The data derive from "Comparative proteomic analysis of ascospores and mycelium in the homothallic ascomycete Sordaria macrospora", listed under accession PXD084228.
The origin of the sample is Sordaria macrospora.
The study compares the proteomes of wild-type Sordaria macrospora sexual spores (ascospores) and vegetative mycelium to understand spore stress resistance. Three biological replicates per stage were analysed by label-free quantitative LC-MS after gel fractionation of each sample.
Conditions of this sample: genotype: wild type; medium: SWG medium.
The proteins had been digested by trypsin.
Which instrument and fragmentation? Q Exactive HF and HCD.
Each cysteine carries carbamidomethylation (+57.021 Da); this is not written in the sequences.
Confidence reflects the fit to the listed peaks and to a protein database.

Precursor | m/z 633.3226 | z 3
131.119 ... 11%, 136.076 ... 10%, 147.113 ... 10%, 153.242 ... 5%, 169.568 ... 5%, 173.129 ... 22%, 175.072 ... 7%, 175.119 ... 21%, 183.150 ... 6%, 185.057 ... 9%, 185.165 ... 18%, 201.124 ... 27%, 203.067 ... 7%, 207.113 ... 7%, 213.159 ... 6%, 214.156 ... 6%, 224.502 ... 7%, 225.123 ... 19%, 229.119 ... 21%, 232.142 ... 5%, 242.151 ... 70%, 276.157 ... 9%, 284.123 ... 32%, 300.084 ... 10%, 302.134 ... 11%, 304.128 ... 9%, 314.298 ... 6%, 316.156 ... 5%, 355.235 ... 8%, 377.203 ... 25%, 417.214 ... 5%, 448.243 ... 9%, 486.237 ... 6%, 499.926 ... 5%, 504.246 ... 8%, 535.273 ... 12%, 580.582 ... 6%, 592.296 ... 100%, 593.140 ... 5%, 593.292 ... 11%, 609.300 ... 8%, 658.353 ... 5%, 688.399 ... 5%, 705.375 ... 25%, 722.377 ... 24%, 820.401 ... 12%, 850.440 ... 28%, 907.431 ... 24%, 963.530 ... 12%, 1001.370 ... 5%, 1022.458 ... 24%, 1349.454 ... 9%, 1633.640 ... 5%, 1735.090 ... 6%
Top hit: LQISSFSIDSDIGSATEK [high, 99%]
Modifications: none
Molecular formula: C81H132N20O32
Share of listed intensity explained: 64%
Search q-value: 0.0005
Precursor neutral mass: 1896.946 Da
Ions assigned:
- 147.113: y1
- 173.129: IS-CO internal
- 175.072: SS internal
- 185.057: DS-H2O internal
- 201.124: IS internal
- 203.067: DS internal
- 214.156: a2
- 225.123: b2-NH3
- 229.119: ID internal
- 242.151: b2
- 276.157: y2
- 284.123: ATE-H2O internal
- 302.134: ATE internal
- 355.235: b3
- 377.203: y3
- 448.243: y4
- 535.273: y5
- 592.296: y6
- 658.353: b6-H2O
- 705.375: y7
- 820.401: y8
- 907.431: y9
- 1022.458: y10